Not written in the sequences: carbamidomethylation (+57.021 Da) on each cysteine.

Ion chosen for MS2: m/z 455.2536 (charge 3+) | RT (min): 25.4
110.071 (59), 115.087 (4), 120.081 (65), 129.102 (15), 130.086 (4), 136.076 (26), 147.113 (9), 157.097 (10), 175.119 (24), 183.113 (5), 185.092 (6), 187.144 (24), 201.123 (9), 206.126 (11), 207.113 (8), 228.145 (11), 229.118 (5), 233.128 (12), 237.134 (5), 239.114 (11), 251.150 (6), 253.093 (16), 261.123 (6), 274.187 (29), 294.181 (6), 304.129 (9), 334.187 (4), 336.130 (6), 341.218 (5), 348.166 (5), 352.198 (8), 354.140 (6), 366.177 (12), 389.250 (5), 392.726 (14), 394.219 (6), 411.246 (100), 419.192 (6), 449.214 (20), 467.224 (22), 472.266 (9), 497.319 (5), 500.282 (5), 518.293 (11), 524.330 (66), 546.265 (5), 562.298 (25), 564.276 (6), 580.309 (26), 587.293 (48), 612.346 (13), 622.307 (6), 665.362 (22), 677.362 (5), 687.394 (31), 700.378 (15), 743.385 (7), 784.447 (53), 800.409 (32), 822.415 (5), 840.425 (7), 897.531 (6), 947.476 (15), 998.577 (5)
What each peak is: y1 +R at 175.119, y2 +V at 274.187, y3 +H at 411.246, y3++ at 206.126, y4 +L at 524.330, y5 +Y at 687.394, y6 +P at 784.447, y6++ at 392.726, y7 +I at 897.531, y8 +T at 998.577, b2 +LD at 229.118, b3 +H at 366.177, b4 +T at 467.224, b5 +I at 580.309, b6 +P at 677.362, b7 +Y at 840.425, y3-NH3 at 394.219, b3-H2O at 348.166, b4-H2O at 449.214, b5-H2O at 562.298, b7-H2O at 822.415, a2 at 201.123, int PY-CO at 233.128, int HV at 237.134, int HT at 239.114, int LH at 251.150, int DH at 253.093, int PY at 261.123, int HTI-H2O at 334.187, int DHT-H2O at 336.130, int HTI at 352.198, int DHT at 354.140, immonium H at 110.071, immonium Y at 136.076
Candidates:
  LDHTIPYLHVR 99%
Modified residues: none; Calculated mass: 1362.7408 Da; Error: -1.4 ppm; Matched intensity: 62%; Organism: Homo sapiens; Observed mass: 1362.739 Da; Residues the ladder does not order: L1-D2

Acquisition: Organism of origin: Homo sapiens. Recorded for this sample: clinical group: histologically normal; time: adult; material: monocytes; extract: basic reversed-phase peptide fractionation; method: basic reversed-phase fractionation, LTQ Orbitrap Velos; fraction: 19. The spectra were recorded with HCD fragmentation.